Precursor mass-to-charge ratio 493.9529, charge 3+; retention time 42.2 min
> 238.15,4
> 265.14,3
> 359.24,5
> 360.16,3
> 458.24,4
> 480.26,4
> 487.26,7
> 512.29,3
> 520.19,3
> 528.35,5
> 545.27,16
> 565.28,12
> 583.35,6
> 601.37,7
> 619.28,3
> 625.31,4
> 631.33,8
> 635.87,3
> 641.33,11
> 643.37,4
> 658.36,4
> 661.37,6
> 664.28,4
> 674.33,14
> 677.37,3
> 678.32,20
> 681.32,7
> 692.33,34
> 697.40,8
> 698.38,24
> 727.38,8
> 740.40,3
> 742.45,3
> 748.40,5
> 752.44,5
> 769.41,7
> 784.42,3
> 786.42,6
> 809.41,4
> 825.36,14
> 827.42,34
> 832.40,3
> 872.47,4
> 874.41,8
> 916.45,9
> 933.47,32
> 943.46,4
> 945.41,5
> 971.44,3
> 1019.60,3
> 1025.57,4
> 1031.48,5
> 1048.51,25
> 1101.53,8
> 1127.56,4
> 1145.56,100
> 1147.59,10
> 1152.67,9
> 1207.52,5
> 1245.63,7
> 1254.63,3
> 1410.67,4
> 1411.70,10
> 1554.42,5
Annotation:
- 528.35: y5
- 643.37: y6
- 658.36: b13-H2O^2
- 742.45: y7
- 1152.67: y11
Rank 1: VDLKGPQVDVKGPK
Confidence in the match: very likely, 90%
Elemental formula: C66H114N18O20; Monoisotopic mass: 1478.8457 Da; Error: -5.9 ppm; Matched intensity: 4%; Bond coverage: 4 of 13; Protein match: Protein AHNAK2 (AHNAK2, Q8IVF2); Protein positions: 4559-4572; Neutral mass: 1478.837 Da

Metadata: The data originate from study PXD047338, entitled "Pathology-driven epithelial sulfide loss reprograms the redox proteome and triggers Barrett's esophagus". The material is from Homo sapiens. The sample: material: esophageal biopsy. Peptides were produced with trypsin as the protease. MS used: timsTOF Pro 2.